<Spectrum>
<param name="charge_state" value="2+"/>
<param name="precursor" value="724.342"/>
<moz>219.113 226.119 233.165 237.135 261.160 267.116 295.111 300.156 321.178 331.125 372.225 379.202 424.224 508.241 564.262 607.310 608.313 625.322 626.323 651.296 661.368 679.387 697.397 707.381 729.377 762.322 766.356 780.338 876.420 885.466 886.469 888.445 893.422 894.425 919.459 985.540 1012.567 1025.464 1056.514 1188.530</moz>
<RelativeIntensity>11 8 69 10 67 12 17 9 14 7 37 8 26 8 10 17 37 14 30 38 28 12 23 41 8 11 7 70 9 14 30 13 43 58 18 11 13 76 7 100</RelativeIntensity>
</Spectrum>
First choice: LFYMLESNESSK
Estimated confidence: 0.99
Molecular formula: C64H98N14O22S
Calculated monoisotopic mass: 1446.6701 Da
Share of listed intensity explained: 34%
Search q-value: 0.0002
From protein: Importin subunit beta-4 (KAP123, P40069)
Peak identities:
780.34	y7
233.17	a2
261.16	b2
893.42	y8
651.30	y6
424.22	b3
321.18	y3
762.32	y7-H2O
564.26	y5
331.13	internal ESN

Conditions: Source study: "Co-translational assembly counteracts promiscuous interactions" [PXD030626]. The sample was prepared from Saccharomyces cerevisiae. The study asks whether structural motifs in yeast nucleoporins drive co-translational assembly of nuclear pore subcomplexes. Quantitative mass spectrometry of StrepII-tagged Nsp1 pull-downs compared complex composition between Nup57 wild-type and Nup57 mutant strains (alpha-beta domain deletion and CCS1 chimeras with Nup82). Conditions of this sample: material: affinity pull-down eluate. The sample was digested using trypsin. Recorded on Orbitrap Fusion Lumos. Processing: isotope clusters collapsed and converted to charge 1; other peaks left as measured.